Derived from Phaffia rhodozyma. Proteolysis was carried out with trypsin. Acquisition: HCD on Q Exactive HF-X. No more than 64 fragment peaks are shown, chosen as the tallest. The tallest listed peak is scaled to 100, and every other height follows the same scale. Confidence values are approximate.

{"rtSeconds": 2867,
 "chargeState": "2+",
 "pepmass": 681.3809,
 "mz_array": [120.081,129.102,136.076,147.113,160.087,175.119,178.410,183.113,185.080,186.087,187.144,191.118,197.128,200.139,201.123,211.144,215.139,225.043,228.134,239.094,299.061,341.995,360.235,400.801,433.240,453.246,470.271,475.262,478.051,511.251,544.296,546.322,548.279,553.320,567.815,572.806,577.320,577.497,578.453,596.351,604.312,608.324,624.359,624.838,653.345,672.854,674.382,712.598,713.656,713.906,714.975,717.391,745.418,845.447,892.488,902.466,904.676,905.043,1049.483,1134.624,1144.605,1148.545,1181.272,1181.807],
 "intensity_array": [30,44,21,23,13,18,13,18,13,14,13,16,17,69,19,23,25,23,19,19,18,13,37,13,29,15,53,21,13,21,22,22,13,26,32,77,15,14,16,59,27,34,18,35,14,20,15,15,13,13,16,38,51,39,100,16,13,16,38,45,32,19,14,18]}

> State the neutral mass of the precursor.
1360.747 Da. Working: subtract the proton mass 1.00728 from the m/z, then multiply by 2.

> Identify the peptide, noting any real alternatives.
  NLK[GG]FAQLGTQK, probability 99%

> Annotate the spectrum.
892.488 is y8+; 200.139 is a2+; 470.271 is b3+; 745.418 is y7+; 1134.624 is y9+; 129.102 is y1-H2O+; 608.324 is b10++; 567.815 is y9++; 120.081 is immonium F; 433.240 is y4+; 147.113 is y1+; 544.296 is b9++; 546.322 is y5+; 228.134 is b2+; 624.359 is y10++; 453.246 is b3-NH3+; 674.382 is y6+

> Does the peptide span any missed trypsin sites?
There are none.

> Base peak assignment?
That peak, m/z 892.488, is y8+: the last 8 residues (FAQLGTQK), charge 1+.

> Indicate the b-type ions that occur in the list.
b2, b3, b9 and b10.

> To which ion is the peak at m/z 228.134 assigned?
At m/z 228.134: b2+, corresponding to the first 2 residues (NL), charge 1+.